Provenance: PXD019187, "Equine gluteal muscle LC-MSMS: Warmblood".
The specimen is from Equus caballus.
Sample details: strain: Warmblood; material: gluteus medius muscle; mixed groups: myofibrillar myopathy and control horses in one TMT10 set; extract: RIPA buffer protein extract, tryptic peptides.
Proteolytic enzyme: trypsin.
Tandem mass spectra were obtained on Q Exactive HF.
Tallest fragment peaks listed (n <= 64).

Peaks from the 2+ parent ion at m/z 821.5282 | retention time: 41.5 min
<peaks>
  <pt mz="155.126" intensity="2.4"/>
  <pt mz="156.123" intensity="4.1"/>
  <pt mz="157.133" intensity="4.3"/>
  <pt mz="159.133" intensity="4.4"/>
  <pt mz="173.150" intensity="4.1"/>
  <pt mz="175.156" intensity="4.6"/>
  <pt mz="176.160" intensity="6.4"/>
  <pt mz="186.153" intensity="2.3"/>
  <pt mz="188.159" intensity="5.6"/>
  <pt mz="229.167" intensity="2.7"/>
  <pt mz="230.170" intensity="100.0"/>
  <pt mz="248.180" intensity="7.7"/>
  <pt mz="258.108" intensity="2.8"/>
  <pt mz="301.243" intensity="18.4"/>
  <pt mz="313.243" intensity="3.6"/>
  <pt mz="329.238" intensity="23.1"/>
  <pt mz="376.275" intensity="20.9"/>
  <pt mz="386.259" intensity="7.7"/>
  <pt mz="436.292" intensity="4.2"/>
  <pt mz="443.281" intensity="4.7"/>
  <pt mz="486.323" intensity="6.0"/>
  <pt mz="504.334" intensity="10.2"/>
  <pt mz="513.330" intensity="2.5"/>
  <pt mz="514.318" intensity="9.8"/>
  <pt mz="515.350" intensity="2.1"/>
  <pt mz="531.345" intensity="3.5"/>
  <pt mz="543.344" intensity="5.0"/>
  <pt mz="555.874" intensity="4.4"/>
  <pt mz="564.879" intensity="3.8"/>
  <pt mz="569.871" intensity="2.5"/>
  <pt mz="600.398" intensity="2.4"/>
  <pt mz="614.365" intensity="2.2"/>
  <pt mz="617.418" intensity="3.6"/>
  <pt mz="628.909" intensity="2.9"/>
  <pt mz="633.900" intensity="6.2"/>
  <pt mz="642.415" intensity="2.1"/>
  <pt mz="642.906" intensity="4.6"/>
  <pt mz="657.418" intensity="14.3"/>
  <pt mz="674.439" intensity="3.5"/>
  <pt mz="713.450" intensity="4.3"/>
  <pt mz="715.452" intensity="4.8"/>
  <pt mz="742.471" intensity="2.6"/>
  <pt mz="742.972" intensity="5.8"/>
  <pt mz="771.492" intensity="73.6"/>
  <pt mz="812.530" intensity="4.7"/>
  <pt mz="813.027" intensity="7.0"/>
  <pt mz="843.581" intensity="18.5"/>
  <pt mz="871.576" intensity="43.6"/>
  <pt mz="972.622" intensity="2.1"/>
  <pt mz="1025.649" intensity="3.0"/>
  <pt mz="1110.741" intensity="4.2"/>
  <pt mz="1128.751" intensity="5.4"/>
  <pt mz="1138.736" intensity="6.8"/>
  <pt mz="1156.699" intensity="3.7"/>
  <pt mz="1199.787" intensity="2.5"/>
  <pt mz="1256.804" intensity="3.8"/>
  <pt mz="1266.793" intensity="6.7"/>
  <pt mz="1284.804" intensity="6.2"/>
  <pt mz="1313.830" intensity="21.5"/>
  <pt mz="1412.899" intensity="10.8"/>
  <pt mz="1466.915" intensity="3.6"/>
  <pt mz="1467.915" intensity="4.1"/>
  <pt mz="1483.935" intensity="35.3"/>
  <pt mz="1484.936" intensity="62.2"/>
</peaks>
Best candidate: (tmt)-VGGAK(tmt)PGLQK(tmt) [99%]
Chemical formula: C66[13C]12H135N16[15N]3O18; Theoretical neutral mass: 1641.0546 Da; Precursor error: -7.8 ppm; Share of listed intensity explained: 67%; Bond coverage: 9 of 9; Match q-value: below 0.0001; Source protein: Carbonic anhydrase (CA2, F6YS25); Measured neutral mass: 1641.042 Da
Fragment matches: y1 = 376.28; y2 = 504.33; y3 = 617.42; y4 = 674.44; y5 = 771.49; y6 = 1128.75; y6++ = 564.88; y7 = 1199.79; y7++ = 600.40; y8 = 1256.80; y8++ = 628.91; y9 = 1313.83; y9++ = 657.42; b1 = 329.24; b2 = 386.26; b3 = 443.28; b4 = 514.32; b5 = 871.58; b5++ = 436.29; b7 = 1025.65; b7++ = 513.33; b8 = 1138.74; b8++ = 569.87; b9 = 1266.79; b9++ = 633.90; y2-H2O = 486.32; a1 = 301.24; a5 = 843.58; a8 = 1110.74; precursor-H2O++ = 812.53; precursor-NH3++ = 813.03; int GGAK(tmt) = 543.34; intact tag = 230.17